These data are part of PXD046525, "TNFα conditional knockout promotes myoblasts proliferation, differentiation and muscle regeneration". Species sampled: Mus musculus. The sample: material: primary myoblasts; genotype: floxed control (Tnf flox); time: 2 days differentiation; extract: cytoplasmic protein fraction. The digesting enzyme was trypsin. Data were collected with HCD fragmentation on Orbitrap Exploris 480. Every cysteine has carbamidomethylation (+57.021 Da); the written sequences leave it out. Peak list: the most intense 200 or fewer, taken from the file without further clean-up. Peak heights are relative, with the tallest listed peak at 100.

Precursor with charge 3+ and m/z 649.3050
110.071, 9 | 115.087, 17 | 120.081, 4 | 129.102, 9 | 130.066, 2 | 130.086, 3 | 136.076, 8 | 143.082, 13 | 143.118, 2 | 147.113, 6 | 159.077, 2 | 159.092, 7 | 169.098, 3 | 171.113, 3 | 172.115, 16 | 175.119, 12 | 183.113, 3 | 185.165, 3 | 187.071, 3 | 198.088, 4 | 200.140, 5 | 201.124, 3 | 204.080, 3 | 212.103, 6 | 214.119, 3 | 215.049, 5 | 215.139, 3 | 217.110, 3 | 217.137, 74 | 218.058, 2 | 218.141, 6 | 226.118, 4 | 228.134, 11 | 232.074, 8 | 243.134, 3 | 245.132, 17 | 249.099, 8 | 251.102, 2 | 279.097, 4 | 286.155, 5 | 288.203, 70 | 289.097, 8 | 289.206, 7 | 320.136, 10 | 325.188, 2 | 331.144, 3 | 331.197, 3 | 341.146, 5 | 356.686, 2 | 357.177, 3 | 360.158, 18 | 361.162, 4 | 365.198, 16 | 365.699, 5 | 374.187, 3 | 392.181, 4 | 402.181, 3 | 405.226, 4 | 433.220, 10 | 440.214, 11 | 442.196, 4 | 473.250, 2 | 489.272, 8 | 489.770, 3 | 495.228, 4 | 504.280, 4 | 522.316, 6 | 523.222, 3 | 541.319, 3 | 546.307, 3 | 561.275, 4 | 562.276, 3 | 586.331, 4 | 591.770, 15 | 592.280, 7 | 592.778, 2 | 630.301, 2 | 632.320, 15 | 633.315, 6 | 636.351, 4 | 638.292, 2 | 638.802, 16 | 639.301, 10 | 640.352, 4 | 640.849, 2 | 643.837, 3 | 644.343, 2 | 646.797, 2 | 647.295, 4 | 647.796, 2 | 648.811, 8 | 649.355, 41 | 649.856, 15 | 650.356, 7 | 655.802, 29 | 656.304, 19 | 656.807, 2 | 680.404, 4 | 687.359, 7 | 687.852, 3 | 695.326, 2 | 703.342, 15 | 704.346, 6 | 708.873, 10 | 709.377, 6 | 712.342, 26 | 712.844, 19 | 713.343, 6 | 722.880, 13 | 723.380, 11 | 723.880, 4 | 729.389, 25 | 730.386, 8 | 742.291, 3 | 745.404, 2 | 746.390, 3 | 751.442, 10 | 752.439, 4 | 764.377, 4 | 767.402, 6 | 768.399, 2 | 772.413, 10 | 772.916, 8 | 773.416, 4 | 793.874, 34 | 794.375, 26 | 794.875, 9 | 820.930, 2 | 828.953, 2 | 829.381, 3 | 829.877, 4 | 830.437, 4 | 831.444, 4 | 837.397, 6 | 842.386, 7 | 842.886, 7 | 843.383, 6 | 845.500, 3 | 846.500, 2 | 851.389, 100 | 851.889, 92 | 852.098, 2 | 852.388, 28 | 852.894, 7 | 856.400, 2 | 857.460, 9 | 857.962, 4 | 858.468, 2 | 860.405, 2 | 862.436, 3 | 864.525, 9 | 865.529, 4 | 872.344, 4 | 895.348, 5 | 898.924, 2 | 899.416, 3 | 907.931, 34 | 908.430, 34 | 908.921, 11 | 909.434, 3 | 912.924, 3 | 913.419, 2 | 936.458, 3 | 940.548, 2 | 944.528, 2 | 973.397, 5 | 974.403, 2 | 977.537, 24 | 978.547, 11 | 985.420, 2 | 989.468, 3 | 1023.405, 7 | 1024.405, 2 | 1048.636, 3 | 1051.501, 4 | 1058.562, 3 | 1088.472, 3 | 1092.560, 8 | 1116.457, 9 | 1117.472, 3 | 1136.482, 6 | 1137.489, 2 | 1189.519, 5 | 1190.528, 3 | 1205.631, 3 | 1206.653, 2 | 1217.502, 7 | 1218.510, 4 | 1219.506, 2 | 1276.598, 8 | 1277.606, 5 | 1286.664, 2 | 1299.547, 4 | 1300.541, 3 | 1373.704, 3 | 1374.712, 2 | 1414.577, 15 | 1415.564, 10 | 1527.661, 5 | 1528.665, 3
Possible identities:
1) MLDYLQGSGETPQTDIR, carrying a sodium ion in place of a proton (+21.982 Da) at an undetermined site	90%
Peaks accounted for: 175.119 -> y1, 288.203 -> y2, 504.280 -> y4, 729.389 -> y6, 365.198 -> y6^2+, 830.437 -> y7, 591.770 -> y11^2+, 655.802 -> y12^2+, 712.342 -> y13^2+, 793.874 -> y14^2+, 851.389 -> y15^2+, 907.931 -> y16^2+, 245.132 -> b2, 360.158 -> b3, 523.222 -> b4, 1116.457 -> b10, 1217.502 -> b11, 356.686 -> y6-NH3^2+, 646.797 -> y12-H2O^2+, 703.342 -> y13-H2O^2+, 842.386 -> y15-H2O^2+, 898.924 -> y16-H2O^2+, 899.416 -> y16-NH3^2+, 217.137 -> a2, 495.228 -> a4, 1088.472 -> a10, 1189.519 -> a11, 226.118 -> internal PQ, 251.102 -> internal DY-CO, 279.097 -> internal DY, 392.181 -> internal LDY, 442.196 -> internal PQTD, 136.076 -> Y immonium, 218.141 -> a2 M+1, 289.206 -> y2 M+1, 361.162 -> b3 M+1, 365.699 -> y6^2+ M+1, 656.304 -> y12^2+ M+1, 656.807 -> y12^2+ M+2, 712.844 -> y13^2+ M+1, 713.343 -> y13^2+ M+2, 730.386 -> y6 M+1, 794.375 -> y14^2+ M+1, 794.875 -> y14^2+ M+2, 831.444 -> y7 M+1, 842.886 -> y15-H2O^2+ M+1, 843.383 -> y15-H2O^2+ M+2, 851.889 -> y15^2+ M+1, 852.388 -> y15^2+ M+2, 852.894 -> y15^2+ M+3, 908.430 -> y16^2+ M+1, 1190.528 -> a11 M+1, 1218.510 -> b11 M+1, 1219.506 -> b11 M+2